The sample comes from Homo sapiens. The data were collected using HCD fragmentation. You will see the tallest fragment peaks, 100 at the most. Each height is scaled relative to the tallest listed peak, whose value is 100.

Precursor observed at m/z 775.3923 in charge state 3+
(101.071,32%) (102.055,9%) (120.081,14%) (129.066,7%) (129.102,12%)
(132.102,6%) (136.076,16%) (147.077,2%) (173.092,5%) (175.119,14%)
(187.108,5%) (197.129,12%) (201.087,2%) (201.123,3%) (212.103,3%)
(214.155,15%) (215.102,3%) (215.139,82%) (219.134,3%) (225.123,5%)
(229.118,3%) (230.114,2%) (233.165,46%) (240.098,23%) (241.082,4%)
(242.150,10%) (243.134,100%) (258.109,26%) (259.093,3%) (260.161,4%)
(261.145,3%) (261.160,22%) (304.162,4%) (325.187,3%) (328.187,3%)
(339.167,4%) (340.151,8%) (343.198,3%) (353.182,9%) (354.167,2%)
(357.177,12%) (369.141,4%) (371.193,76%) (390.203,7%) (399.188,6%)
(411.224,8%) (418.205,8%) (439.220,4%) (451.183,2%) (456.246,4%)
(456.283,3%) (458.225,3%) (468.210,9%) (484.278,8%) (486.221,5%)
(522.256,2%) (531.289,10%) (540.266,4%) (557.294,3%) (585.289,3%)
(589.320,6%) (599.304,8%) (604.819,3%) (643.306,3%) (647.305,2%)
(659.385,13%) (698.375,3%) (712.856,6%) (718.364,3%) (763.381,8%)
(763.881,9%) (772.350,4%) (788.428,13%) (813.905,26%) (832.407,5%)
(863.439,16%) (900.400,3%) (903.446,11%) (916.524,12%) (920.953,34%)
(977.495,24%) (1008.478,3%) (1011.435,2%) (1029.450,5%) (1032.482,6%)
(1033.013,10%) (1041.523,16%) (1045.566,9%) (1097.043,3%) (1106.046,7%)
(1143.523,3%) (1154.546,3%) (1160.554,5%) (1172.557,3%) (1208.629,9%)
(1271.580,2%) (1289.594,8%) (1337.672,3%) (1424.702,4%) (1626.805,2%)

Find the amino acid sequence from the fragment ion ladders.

The 3+ precursor ion, m/z 775.3923, has neutral mass 2323.155 Da.

y series read C-terminus first; origin at water plus a proton (19.018):
y1 175.119: +156.101 = R
y2 304.162: +129.043 = E
y3 418.205: +114.043 = N
y4 531.289: +113.084 = L/I
y5 659.385: +128.096 = K
y6 788.428: +129.043 = E
y7 916.524: +128.096 = K
y8 1045.566: +129.042 = E
y9 1208.629: +163.063 = Y
y10 1337.672: +129.043 = E
y11 1424.702: +87.030 = S
y13 1626.805: +202.103 = possibly T + T
Gap between the last y ion and the whole peptide (MH+): 697.36 = a gap that this step does not resolve

b-ion series, N-terminus onward, starting at 1.007 (a proton):
b2 243.134: +242.127 = possibly E + L/I, or K + N
b3 371.193: +128.059 = Q
b4 484.278: +113.085 = L/I
b5 599.304: +115.026 = D
b6 698.375: +99.071 = V

The steps fix [242.127 Da]QLDV[202.103 Da]SEYEKEKLNER, where a mass stands for residues that they leave open. Leu and Ile weigh the same, so both are written L.

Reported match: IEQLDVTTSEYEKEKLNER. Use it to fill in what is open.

242.127: IE, 242.127 by calculation
202.103: TT, 202.095 by calculation
Total: 2323.154 Da calculated, 2323.155 Da from the precursor.

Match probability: 99%
Labelled peaks:
mz,ion
243.13,b2
215.14,a2
371.19,b3
920.95,y15²⁺
101.07,Q immonium
813.91,y13²⁺
258.11,int. EQ
977.50,y16²⁺
240.10,int. EQ-H2O
136.08,Y immonium
863.44,y14²⁺
1041.52,y17²⁺
214.16,int. QL-CO
175.12,y1
659.39,y5
788.43,y6
916.52,y7
357.18,int. QLD
531.29,y4
1033.01,y17-NH3²⁺
242.15,int. QL
353.18,b3-H2O
1208.63,y9
1045.57,y8
763.88,y12²⁺ iso1
102.06,E immonium
484.28,b4
418.21,y3
763.38,y12²⁺
599.30,b5
1106.05,y18²⁺
712.86,y11²⁺
225.12,b2-H2O
187.11,int. DV-CO
486.22,int. EQLD
304.16,y2
456.25,int. QLDV
1424.70,y11
229.12,int. LD
698.38,b6
328.19,int. LDV
456.28,a4
201.12,int. VT
604.82,y9²⁺
1337.67,y10
215.10,int. DV
343.20,a3
1097.04,y18-H2O²⁺
354.17,b3-NH3
1626.81,y13
230.11,int. EQ-CO